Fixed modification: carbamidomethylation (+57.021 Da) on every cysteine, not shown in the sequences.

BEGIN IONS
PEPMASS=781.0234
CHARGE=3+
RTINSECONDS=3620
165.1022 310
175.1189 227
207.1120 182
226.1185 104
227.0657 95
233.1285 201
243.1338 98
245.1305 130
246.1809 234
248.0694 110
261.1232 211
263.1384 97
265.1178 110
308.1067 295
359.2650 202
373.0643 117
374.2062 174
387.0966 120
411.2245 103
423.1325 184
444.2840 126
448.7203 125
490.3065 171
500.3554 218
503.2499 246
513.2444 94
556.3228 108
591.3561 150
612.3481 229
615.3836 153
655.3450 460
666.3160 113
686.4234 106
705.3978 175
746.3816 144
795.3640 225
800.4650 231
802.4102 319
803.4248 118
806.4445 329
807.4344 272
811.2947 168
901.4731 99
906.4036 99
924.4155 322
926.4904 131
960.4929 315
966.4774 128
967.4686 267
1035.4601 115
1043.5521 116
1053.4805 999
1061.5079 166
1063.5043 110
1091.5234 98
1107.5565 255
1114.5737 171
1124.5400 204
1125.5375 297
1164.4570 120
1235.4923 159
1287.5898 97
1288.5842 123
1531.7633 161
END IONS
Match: no peptide assigned

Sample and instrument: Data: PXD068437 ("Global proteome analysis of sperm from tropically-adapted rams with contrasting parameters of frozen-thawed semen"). The sample was sourced from Ovis aries. Experimental condition: strain: hair sheep. Digestion was done with trypsin. Note that the instrument was Q Exactive Plus.